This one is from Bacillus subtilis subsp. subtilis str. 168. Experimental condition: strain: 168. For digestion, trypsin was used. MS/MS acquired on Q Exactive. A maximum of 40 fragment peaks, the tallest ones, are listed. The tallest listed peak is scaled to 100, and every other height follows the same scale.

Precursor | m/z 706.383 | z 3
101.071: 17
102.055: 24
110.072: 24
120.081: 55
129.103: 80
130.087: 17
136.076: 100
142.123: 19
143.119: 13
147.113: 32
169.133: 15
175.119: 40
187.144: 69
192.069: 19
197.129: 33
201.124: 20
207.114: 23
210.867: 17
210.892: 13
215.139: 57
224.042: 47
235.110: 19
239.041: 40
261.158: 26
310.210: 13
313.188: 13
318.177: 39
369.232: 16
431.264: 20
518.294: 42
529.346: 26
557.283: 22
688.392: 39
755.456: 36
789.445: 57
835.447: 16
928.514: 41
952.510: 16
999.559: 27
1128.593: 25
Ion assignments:
  102.055 imm E
  129.103 y1-H2O
  130.087 y1-NH3
  147.113 y1
  187.144 a2
  197.129 b2-H2O
  215.139 b2
  261.158 y3
  310.210 b3-H2O
  318.177 y4
  431.264 y5
  518.294 y6
  688.392 y8
  789.445 y9
Putative peptide: ITISDEKGELELTGISIGGGK
Probability correct: 90%
Molecular formula: C91H157N23O34
Share of listed intensity explained: 43%
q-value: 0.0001
Taxon: Bacillus subtilis
Measured neutral mass: 2116.127 Da